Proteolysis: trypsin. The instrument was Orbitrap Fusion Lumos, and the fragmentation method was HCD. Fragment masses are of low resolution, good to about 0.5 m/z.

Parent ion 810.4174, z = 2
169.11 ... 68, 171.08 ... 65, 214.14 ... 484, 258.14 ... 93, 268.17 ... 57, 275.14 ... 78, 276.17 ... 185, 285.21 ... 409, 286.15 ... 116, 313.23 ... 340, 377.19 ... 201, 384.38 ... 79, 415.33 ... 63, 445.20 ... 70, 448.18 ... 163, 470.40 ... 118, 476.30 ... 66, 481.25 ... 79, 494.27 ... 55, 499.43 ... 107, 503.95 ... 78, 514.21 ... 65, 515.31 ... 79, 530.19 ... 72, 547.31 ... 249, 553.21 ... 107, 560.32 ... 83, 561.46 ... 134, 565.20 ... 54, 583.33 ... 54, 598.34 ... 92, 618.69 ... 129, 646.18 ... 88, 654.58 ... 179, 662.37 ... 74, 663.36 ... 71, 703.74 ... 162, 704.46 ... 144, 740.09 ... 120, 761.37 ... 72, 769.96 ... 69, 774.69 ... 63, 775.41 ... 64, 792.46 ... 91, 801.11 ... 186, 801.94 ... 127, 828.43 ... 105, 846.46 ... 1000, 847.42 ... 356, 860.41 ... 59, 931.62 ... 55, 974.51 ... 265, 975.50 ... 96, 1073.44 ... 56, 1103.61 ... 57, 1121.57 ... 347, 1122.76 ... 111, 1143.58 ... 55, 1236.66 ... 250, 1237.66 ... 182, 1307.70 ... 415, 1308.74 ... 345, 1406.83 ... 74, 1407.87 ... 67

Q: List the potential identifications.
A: AAAVADFKPSDVATEK 0.99

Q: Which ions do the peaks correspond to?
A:
ion	m/z
b3	214.14
y2-18	258.14
y2	276.17
a4	285.21
b4	313.23
y3	377.19
b5	384.38
y4	448.18
b6-18	481.25
b6	499.43
y5	547.31
y10(2+)	561.46
y11(2+)	618.69
y12(2+)	654.58
y6	662.37
y13(2+)	703.74
y8-18	828.43
y8	846.46
y8 iso1	847.42
y9	974.51
y9 iso1	975.50
b11	1073.44
y10-18	1103.61
y10	1121.57
y10 iso1	1122.76
y11	1236.66
y11 iso1	1237.66
y12	1307.70
y12 iso1	1308.74
y13	1406.83
y13 iso1	1407.87

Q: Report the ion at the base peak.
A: That's y8 at m/z 846.46, in other words the last 8 residues (PSDVATEK), charge 1+.

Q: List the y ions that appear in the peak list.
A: y2, y3, y4, y5, y6, y8, y9, y10, y11, y12 and y13.

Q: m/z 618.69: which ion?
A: m/z 618.69: y11(2+), the last 11 residues (DFKPSDVATEK), charge 2+.